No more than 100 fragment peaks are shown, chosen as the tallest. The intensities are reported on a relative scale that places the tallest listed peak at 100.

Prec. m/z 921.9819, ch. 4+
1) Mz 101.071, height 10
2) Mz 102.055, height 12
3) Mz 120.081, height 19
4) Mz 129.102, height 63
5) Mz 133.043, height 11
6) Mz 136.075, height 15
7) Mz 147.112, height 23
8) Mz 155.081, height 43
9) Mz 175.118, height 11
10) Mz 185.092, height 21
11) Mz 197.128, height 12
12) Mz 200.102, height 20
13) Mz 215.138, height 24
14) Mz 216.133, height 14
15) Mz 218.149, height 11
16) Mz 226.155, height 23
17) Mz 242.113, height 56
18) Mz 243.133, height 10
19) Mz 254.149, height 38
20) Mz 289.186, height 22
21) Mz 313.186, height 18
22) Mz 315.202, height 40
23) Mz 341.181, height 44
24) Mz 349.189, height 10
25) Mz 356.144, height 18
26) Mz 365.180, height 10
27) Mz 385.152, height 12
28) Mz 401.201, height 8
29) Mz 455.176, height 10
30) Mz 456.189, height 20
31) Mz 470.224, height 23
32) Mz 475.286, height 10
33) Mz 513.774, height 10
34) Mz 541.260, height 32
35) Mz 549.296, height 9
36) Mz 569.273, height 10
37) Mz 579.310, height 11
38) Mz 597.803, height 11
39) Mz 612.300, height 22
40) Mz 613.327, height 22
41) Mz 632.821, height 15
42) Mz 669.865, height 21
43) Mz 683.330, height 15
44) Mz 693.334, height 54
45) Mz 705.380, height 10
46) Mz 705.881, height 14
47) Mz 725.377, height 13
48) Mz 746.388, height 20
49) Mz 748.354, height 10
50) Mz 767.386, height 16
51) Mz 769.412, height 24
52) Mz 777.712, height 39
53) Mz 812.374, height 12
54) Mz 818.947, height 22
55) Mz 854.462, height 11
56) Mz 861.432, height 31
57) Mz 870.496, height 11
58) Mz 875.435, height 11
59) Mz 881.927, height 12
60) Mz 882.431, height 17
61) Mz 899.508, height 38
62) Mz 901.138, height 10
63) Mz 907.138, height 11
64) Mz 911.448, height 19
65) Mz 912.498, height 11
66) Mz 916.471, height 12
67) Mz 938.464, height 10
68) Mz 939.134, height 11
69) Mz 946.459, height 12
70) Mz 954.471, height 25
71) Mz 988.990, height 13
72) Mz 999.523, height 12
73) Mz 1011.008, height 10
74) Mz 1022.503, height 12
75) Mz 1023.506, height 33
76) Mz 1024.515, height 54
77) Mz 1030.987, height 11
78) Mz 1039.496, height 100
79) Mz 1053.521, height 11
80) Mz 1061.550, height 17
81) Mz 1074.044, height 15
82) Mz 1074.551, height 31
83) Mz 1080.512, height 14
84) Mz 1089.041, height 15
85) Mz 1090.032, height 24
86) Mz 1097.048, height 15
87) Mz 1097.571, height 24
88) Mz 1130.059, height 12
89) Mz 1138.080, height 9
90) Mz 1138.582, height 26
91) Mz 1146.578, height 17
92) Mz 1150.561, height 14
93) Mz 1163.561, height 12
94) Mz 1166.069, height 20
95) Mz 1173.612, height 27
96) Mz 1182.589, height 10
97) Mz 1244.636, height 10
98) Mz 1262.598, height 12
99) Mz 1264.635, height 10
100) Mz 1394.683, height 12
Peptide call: KQSKPVTTPEEIAQVATISANGDKEIGNIISDAMK picked at isotope +1
Match confidence: 90%
Modifications: none
Calculated monoisotopic mass: 3682.9088 Da
Explained intensity: 27%
Source protein: 60 kDa heat shock protein, mitochondrial (HSPD1, P10809)
Assigned peaks:
101.071 imm Q
102.055 imm E
120.081 b2-H2O++
129.102 y1-H2O
147.112 y1
349.189 y3
613.327 b11++
669.865 b12++
705.380 b13++
705.881 b13++ isotope
769.412 b14++
818.947 b15++
854.462 b16++
870.496 b8
881.927 y17++
882.431 y17++ isotope
938.464 y18++
988.990 y19++
1024.515 y20++
1061.550 y10
1074.044 y21++
1074.551 y21++ isotope
1097.571 b21++
1138.080 y22++
1138.582 y22++ isotope
1173.612 y23++

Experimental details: The sample material stems from Homo sapiens. Sample conditions: method: strong cation exchange fractionation; extract: strong cation exchange peptide fraction; fraction: SCX fraction 5. The proteins had been digested by trypsin. MS/MS fragmentation: HCD.